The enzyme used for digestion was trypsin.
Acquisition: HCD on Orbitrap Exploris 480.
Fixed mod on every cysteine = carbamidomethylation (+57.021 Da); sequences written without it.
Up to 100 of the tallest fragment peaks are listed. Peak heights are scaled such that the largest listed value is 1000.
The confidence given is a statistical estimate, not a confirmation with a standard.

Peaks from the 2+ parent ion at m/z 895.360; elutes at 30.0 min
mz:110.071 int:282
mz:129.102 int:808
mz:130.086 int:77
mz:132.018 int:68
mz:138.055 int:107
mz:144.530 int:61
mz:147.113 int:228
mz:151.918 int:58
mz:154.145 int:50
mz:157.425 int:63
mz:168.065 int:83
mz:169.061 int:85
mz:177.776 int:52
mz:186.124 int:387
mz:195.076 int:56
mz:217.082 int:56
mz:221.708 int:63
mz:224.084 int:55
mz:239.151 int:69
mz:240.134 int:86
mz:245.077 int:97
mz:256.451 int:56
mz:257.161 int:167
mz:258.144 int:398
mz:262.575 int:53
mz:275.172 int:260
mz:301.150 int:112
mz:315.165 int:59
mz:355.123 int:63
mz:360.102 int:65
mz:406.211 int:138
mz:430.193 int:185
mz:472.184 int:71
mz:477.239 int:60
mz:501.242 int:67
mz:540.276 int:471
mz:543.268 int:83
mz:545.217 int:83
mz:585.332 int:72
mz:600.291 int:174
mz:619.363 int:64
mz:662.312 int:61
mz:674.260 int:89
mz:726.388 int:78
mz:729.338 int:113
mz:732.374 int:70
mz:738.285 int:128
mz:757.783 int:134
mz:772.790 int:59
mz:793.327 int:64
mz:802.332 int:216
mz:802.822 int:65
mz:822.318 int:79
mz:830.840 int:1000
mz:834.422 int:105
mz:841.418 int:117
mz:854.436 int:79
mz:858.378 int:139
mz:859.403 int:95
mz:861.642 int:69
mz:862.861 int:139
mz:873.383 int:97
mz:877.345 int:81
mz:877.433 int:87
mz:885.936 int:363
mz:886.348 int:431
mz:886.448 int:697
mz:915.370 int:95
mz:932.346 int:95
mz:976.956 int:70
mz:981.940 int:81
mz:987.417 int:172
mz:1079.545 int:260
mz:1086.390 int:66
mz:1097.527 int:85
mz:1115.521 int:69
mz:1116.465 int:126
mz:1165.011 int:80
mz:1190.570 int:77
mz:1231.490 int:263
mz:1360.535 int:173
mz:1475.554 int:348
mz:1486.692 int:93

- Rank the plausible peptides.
  EGKDEDEEEEGHMQK
Estimated probability: 99%

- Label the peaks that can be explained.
  147.113 -> y1 +K; 275.172 -> y2 +Q; 406.211 -> y3 +M; 543.268 -> y4 +H; 600.291 -> y5 +G; 729.338 -> y6 +E; 858.378 -> y7 +E; 987.417 -> y8 +E; 1116.465 -> y9 +E; 1231.490 -> y10 +D; 1360.535 -> y11 +E; 1475.554 -> y12 +D; 738.285 -> y12^2; 802.332 -> y13^2 +K; 830.840 -> y14^2 +G; 315.165 -> b3 +EGK; 430.193 -> b4 +D; 674.260 -> b6 +ED; 932.346 -> b8 +EE; 822.318 -> b14^2; 129.102 -> y1-18; 130.086 -> y1-17; 257.161 -> y2-18; 258.144 -> y2-17; 793.327 -> y13-18^2; 169.061 -> b2-18; 886.348 -> p-18^2; 186.124 -> internal-GK; 217.082 -> internal-DE-28; 245.077 -> internal-DE; 301.150 -> internal-GKD; 360.102 -> internal-DED; 110.071 -> immonium H

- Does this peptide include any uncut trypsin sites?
  Uncut after K3; total 1.